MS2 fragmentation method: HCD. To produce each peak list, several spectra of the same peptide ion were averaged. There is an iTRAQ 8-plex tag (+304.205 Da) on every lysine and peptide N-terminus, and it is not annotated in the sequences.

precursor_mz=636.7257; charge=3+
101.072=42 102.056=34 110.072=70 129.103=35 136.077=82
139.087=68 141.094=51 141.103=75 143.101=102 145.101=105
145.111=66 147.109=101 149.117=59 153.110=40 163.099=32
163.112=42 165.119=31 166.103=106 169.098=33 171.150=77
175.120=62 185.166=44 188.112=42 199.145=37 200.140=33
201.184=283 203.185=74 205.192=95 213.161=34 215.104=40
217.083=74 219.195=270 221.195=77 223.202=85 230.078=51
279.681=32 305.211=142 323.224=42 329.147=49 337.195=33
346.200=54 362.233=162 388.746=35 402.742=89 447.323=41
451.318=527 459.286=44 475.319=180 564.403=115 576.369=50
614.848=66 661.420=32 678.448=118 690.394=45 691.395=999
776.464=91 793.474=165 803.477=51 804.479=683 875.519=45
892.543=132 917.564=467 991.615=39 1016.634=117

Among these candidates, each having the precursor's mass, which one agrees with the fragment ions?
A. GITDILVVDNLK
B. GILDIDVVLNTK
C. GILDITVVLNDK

A; GITDILVVDNLK. The b and y ion matches total 13 for A, 3 for B and 8 for C.

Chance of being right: 0.99
Assigned peaks: {"691.395": "b4", "804.479": "b5", "451.318": "y1", "917.564": "b6", "475.319": "b2", "793.474": "y4", "362.233": "b1", "305.211": "intact tag", "892.543": "y5", "678.448": "y3", "1016.634": "b7", "564.403": "y2", "171.150": "int. VV-28", "217.083": "int. TD", "230.078": "int. DN", "576.369": "b3", "329.147": "int. VDN", "875.519": "y5-17", "185.166": "int. LV-28", "447.323": "a2", "215.104": "int. VD", "991.615": "y6", "199.145": "int. VV", "213.161": "int. LV", "661.420": "y3-17"}